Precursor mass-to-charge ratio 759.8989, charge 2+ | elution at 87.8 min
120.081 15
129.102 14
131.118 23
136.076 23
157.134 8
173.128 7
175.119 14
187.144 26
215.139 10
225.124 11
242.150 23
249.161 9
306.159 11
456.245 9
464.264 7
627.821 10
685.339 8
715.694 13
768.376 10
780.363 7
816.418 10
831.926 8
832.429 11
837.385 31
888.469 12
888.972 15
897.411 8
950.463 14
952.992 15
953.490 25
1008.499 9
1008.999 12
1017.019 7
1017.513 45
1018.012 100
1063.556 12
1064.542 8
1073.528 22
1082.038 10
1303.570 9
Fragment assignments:
y1 +R	175.119
y7	780.363
y8 +G	837.385
y9 +L	950.463
y10 +L	1063.556
b5	456.245
imm. Y	136.076
Putative peptide: AALEALLGGGEQAYR
Reliability: 0.90
Also possible: none in contention
Mods: none | Molecular formula: C66H107N19O22 | Mass error: -0.4 ppm | Explained intensity: 17% | Bond coverage: 5 of 14 | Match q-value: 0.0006 | Protein match: Protein FAM83F (Fam83f, Q3UKU4) | Taxon: Mus musculus

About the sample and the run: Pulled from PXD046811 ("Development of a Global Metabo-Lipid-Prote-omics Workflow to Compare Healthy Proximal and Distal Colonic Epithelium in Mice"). The specimen is from Mus musculus. Conditions of this sample: genotype: wild type; health: healthy. The protein sample was treated with trypsin for digestion. Instrument: Q Exactive HF-X (fragmentation by HCD).